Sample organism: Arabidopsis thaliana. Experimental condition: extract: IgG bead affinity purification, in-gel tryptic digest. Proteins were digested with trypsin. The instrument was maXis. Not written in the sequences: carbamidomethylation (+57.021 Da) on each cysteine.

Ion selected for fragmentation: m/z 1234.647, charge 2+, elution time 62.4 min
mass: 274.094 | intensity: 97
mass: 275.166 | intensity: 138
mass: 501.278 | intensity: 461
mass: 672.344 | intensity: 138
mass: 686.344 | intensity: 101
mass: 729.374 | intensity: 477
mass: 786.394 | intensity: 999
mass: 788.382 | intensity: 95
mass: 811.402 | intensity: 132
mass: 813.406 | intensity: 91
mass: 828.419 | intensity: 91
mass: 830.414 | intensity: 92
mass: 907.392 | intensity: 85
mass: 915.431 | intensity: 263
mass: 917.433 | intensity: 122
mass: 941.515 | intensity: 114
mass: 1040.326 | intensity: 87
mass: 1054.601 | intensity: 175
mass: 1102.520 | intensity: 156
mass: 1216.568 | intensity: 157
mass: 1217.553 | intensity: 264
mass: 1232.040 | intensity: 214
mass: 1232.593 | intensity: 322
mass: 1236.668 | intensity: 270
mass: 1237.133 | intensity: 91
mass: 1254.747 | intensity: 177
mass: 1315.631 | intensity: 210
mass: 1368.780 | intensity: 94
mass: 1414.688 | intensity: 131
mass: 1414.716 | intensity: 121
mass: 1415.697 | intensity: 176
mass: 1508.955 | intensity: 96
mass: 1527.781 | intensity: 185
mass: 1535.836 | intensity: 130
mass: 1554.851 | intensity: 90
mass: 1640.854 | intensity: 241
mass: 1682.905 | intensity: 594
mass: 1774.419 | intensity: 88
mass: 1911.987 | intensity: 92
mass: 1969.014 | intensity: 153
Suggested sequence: VLNMVDGVLLVVDSVEGPMPQTR
Certainty: 99%
Chemical formula: C107H182N28O34S2; Calculated monoisotopic mass: 2467.2815 Da; Bond coverage: 11 of 22; Measured neutral mass: 2467.279 Da
Labelled peaks: 786.394 (y7); 1682.905 (b16); 729.374 (b7); 501.278 (y4); 915.431 (y8); 1640.854 (y15); 1315.631 (y12); 1527.781 (y14); 1415.697 (y13 13C); 1054.601 (b10); 1216.568 (y11); 672.344 (b6); 811.402 (b8-NH3); 1414.688 (y13); 1535.836 (b15-H2O); 941.515 (b9); 1911.987 (y18); 828.419 (b8)